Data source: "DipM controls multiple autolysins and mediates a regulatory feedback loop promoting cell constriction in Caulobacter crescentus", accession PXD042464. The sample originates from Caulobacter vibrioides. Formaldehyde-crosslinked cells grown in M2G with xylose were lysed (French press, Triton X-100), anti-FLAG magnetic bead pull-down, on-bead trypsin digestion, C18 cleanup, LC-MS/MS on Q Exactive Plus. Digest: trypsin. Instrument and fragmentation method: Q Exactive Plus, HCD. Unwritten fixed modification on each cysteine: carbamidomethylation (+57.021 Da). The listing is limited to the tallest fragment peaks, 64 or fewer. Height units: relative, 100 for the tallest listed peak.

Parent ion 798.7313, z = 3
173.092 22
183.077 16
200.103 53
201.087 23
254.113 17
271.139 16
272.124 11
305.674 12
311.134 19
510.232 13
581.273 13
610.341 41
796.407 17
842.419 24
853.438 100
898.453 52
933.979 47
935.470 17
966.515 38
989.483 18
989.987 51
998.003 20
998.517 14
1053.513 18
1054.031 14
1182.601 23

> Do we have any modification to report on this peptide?
No.

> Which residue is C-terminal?
Arginine, R.

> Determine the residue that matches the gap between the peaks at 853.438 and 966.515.
The difference is 113.077, which corresponds to leucine or isoleucine (L/I), residue mass 113.084.

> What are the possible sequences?
EAAQQALEDQKTDIGWGHQIR 99%

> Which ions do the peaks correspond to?
y7 = 853.438, int AQ = 200.103, y15(2+) = 898.453, y16(2+) = 933.979, y5 = 610.341, y8 = 966.515, y10 = 1182.601, b2 = 201.087, a2 = 173.092, y17(2+) = 998.003, y17-17(2+) = 989.483, y18-17(2+) = 1053.513, b3-18 = 254.113, int AAQ = 271.139, b2-18 = 183.077, b5-18 = 510.232, b6-18 = 581.273, y5(2+) = 305.674, b3 = 272.124

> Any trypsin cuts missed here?
1, namely after K11.